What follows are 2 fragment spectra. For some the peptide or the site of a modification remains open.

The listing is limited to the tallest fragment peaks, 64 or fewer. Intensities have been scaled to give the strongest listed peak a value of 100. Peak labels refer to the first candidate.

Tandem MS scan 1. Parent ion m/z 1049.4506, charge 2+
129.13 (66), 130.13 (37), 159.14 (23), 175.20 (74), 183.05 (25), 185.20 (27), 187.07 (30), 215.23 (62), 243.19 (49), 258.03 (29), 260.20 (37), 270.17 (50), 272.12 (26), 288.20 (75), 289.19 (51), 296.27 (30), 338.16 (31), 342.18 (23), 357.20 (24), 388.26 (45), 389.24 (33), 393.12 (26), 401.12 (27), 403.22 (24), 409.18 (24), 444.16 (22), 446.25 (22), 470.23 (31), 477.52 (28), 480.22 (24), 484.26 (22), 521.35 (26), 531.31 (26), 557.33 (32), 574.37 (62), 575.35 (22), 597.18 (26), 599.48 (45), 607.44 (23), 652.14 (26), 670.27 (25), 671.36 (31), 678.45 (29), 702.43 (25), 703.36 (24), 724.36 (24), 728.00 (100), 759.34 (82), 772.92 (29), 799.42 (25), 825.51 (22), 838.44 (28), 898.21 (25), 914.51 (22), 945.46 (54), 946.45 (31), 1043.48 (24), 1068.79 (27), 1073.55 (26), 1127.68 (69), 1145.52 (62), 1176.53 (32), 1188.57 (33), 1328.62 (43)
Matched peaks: {"y6": 759.34, "y1": 175.20, "y4": 574.37, "a2": 215.23, "y7": 945.46, "y2": 289.19, "b2": 243.19, "y3": 388.26, "y10": 1188.57, "b5-H2O or y4-NH3": 557.33, "y7 13C": 946.45, "b3-H2O": 296.27, "y9": 1073.55, "y2-NH3": 272.12, "y5": 702.43, "immonium W": 159.14, "b4-NH3": 444.16}
Possible sequences:
- EIAM[Oxidation]NMGM[Oxidation]DGAWGQWVNR, 0.60
- EIAM[Oxidation]NM[Oxidation]GMDGAWGQWVNR, 0.30
- EIAMNM[Oxidation]GM[Oxidation]DGAWGQWVNR, 0.05
These differ only in where the modification sits.

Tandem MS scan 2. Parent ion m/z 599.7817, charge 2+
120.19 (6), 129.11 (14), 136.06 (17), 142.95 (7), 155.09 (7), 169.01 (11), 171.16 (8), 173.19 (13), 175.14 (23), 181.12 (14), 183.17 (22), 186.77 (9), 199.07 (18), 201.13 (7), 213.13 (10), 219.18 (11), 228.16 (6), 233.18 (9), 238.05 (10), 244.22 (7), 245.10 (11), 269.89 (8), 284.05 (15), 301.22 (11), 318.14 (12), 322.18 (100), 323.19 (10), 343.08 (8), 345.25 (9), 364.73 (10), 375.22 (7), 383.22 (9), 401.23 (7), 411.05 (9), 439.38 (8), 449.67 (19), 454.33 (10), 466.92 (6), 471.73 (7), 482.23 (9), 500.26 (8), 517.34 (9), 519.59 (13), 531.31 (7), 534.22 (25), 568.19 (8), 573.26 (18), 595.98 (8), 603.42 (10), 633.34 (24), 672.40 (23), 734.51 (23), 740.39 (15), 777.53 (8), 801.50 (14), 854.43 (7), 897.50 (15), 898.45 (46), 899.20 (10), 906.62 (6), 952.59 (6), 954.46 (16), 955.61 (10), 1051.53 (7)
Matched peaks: {"y2": 322.18, "y4": 534.22, "y5": 633.34, "y1": 175.14, "y6": 734.51, "immonium Y": 136.06, "y8": 954.46, "b3-H2O": 284.05, "y7": 897.50, "b2": 245.10, "y8 13C": 955.61, "y4-NH3 or y9-H2O 2+": 517.34, "y9": 1051.53, "b2-NH3": 228.16}
Possible sequences:
- M[Oxidation]PGYTVPDFR, 0.99
Calculated mass: 1197.5488 Da | Matched intensity: 35%

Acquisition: The sample is from Mycolicibacterium smegmatis. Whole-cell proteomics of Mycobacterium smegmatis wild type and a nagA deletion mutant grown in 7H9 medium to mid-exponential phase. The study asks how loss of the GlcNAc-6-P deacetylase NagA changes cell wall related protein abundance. The proteins were cleaved with trypsin. Instrument of acquisition: Orbitrap Fusion. Low-resolution MS/MS; allow 0.5 m/z on fragment masses.